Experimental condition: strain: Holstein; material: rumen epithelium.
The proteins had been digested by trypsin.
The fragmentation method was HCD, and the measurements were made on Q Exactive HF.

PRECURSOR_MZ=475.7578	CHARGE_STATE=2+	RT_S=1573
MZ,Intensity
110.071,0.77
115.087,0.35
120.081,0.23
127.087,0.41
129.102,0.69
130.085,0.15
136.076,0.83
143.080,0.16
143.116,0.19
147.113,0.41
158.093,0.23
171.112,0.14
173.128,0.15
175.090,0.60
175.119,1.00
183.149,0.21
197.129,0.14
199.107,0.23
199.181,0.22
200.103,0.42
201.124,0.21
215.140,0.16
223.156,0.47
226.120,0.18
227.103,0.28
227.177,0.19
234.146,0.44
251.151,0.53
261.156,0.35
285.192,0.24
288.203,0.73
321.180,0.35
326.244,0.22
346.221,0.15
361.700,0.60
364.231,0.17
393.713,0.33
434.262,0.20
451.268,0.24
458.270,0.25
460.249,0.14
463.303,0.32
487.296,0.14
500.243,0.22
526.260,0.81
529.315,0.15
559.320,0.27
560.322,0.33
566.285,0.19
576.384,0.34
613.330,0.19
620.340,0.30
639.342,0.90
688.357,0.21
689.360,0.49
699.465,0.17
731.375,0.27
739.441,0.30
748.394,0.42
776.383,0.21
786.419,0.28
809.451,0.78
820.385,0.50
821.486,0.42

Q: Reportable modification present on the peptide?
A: No, nothing to report.

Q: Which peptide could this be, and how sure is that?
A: DLRDYIR (near certain, 98%)

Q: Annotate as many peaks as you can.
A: 136.076 Y immonium, 158.093 y1-17, 175.119 y1, 201.124 a2, 288.203 y2, 361.700 y5(2+), 451.268 y3, 500.243 b4, 566.285 y4, 748.394 a6, 776.383 b6

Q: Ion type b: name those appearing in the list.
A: b4 and b6.

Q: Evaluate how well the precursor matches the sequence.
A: Referenced to the computed m/z of 475.7563, the error is +3.1 ppm.

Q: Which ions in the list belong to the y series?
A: y1, y2, y3, y4 and y5.

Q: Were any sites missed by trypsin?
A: 1, after R3.